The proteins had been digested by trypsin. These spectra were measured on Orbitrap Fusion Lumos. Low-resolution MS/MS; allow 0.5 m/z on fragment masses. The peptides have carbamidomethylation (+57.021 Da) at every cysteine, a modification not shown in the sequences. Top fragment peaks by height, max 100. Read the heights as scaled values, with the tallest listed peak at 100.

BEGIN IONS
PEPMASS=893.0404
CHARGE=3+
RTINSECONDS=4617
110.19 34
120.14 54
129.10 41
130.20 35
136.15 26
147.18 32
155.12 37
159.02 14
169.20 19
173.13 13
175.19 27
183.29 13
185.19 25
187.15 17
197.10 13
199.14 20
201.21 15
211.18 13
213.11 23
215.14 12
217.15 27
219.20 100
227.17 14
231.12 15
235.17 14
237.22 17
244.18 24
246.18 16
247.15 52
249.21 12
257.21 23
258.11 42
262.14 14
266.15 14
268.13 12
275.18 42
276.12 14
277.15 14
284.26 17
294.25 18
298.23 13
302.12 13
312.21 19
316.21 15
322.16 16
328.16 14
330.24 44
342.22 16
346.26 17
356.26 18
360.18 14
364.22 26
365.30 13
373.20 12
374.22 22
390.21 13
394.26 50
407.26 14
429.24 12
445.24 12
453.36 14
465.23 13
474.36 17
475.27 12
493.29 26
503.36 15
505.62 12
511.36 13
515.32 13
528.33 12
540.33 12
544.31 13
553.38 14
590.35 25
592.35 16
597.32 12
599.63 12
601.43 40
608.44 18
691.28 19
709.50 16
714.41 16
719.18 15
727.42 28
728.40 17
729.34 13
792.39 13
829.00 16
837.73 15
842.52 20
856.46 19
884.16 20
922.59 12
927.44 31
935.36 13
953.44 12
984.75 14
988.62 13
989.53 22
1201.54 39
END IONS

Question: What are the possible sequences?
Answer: M[Oxidation]VM[Oxidation]VSEFFNEDDPDFDHSLDQK (confidence 99%)

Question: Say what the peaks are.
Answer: 147.18 -> y1; 275.18 -> y2; 390.21 -> y3; 503.36 -> y4; 590.35 -> y5; 727.42 -> y6; 842.52 -> y7; 989.53 -> y8; 1201.54 -> y10; 601.43 -> y10^2; 247.15 -> b2; 394.26 -> b3; 493.29 -> b4; 856.46 -> b7; 129.10 -> y1-H2O; 257.21 -> y2-H2O; 373.20 -> y3-NH3; 691.28 -> b6-H2O; 219.20 -> a2; 465.23 -> a4; 110.19 -> imm(H); 120.14 -> imm(F)

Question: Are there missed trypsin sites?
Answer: Count: 0.